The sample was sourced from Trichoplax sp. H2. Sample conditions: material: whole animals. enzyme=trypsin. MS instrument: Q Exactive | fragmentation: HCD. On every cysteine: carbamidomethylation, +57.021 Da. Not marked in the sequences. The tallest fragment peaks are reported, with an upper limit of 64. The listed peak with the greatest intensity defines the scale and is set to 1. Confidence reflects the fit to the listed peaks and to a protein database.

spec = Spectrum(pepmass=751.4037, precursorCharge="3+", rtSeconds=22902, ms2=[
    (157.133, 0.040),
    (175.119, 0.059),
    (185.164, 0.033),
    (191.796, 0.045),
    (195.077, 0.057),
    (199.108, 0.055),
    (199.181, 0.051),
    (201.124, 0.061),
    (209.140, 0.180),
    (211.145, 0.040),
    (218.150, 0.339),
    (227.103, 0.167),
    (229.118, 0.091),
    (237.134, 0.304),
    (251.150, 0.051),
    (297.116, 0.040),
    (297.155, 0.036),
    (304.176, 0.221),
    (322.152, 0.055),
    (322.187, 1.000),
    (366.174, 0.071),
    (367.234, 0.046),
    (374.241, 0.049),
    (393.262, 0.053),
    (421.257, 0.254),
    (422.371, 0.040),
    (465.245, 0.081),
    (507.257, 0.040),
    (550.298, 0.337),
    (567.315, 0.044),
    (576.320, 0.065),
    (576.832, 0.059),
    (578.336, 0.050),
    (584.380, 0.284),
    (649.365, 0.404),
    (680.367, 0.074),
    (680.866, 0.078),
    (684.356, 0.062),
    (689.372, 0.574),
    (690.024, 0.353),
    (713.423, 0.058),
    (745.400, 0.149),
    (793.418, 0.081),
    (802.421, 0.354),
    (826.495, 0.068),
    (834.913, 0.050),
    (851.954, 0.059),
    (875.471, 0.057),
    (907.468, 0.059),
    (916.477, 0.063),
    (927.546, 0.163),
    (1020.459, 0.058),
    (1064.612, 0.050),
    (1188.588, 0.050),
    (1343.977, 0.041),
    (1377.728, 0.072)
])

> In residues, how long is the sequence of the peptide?
A total of 21 residues.

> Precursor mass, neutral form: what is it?
2251.189 Da = 3 × (m/z − 1.00728).

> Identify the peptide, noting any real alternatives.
{"AIHVEVPEPESHTLEPLGVAK": "99%"}

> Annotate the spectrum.
157.133 a2; 199.108 PE-CO internal; 201.124 y2-NH3; 209.140 HV-CO internal; 211.145 PL internal; 218.150 y2; 227.103 PE internal; 229.118 VE internal; 237.134 HV internal; 251.150 IH internal; 304.176 b3-H2O; 322.187 b3; 366.174 HVE internal; 367.234 PLGV internal; 374.241 y4; 393.262 a4; 421.257 b4; 465.245 HVEV internal; 550.298 b5; 567.315 y11-H2O++; 576.320 y11++; 584.380 y6; 649.365 b6; 680.367 y13-H2O++; 680.866 y13-NH3++; 689.372 y13++; 690.024 y19+++; 713.423 y7; 745.400 p-H2O+++; 793.418 y15-H2O++; 802.421 y15++; 826.495 y8; 834.913 b15++; 851.954 y16++; 875.471 b8; 907.468 y17-H2O++; 916.477 y17++; 927.546 y9; 1064.612 y10; 1188.588 b11; 1377.728 y13